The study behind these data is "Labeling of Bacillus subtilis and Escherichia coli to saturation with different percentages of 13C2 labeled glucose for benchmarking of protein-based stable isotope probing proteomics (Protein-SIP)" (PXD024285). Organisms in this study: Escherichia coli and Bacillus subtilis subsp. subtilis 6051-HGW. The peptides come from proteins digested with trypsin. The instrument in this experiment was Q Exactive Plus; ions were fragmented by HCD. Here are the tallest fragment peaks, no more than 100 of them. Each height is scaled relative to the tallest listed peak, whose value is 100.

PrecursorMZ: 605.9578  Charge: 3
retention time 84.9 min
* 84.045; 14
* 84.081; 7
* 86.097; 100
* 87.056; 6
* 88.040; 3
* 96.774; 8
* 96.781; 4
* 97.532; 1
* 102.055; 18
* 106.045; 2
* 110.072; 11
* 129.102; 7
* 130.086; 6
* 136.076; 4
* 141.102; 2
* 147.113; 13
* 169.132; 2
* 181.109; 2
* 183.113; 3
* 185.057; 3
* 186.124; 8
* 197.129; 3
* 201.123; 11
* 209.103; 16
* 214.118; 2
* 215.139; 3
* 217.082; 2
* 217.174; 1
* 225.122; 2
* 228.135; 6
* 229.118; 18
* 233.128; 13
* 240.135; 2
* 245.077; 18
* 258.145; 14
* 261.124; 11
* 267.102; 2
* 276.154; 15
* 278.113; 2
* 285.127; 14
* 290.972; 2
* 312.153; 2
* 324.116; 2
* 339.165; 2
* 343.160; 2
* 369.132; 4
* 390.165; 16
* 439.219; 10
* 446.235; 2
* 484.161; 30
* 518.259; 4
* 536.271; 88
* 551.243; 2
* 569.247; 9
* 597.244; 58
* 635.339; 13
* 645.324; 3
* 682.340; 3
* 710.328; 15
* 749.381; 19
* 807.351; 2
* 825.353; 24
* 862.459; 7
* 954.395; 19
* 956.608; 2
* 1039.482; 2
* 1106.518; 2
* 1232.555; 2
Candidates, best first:
1. HAC[Carbamidomethyl]DILDELNVPYEK (0.99)
Formula: C79H122N20O27S; Monoisotopic mass: 1814.8509 Da; Mass error: +0.4 ppm; Share of listed intensity explained: 90%; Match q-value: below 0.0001; Organism: Bacillus subtilis; Precursor neutral mass: 1814.852 Da
Fragment ions: {"147.113": "y_1+", "276.154": "y_2+", "439.219": "y_3+", "536.271": "y_4+", "635.339": "y_5+", "749.381": "y_6+", "862.459": "y_7+", "209.103": "b_2+", "369.132": "b_3+", "484.161": "b_4+", "597.244": "b_5+", "710.328": "b_6+", "825.353": "b_7+", "954.395": "b_8+", "129.102": "y_1-H2O+", "130.086": "y_1-NH3+", "258.145": "y_2-H2O+", "518.259": "y_4-H2O+", "807.351": "b_7-H2O+", "181.109": "a_2+", "569.247": "a_5+", "169.132": "internal VP-CO", "186.124": "internal NV-CO", "197.129": "internal VP", "201.123": "internal DI-CO", "214.118": "internal NV", "217.082": "internal DE-CO", "228.135": "internal LN", "229.118": "internal DI", "233.128": "internal PY-CO", "245.077": "internal DE", "261.124": "internal PY", "390.165": "internal PYE", "84.045": "imm E-H2O", "84.081": "imm K-NH3", "86.097": "imm L/I", "87.056": "imm N", "88.040": "imm D", "102.055": "imm E", "110.072": "imm H", "136.076": "imm Y"}